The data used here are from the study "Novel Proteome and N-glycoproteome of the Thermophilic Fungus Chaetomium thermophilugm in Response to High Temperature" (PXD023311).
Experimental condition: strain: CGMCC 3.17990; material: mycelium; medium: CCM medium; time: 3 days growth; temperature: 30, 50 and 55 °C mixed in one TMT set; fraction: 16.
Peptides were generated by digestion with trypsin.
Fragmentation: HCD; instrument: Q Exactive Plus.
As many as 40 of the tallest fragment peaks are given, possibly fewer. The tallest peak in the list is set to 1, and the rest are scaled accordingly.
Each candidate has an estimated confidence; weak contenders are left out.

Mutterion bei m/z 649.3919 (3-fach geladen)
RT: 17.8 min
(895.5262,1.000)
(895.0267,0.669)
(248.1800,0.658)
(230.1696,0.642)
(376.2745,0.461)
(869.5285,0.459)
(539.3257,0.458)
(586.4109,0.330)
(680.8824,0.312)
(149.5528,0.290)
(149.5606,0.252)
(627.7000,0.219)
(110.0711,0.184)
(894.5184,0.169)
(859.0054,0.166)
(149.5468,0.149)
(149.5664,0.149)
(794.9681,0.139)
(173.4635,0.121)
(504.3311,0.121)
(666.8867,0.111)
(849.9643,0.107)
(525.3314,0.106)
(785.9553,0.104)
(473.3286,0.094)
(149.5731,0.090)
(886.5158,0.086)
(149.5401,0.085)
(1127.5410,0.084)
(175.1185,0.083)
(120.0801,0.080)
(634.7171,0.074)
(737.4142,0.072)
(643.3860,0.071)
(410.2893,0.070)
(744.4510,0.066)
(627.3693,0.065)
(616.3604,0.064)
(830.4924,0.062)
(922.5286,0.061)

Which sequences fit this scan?
[+229.1629]-GATGFGK[+229.1629]PGEPLK[+229.1629] (0.99)

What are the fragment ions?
[(120.0801, "imm(F)"), (230.1696, "intact tag"), (376.2745, "y1"), (539.3257, "b7++"), (586.4109, "y3"), (616.3604, "b9++"), (643.3860, "parent-H2O+++"), (680.8824, "b10++"), (744.4510, "y10++"), (785.9553, "b12++"), (794.9681, "y11++"), (830.4924, "y12++"), (869.5285, "y6")]

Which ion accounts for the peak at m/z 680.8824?
The peak at m/z 680.8824 is b10++: the first 10 residues (GATGFGKPGE), charge 2+.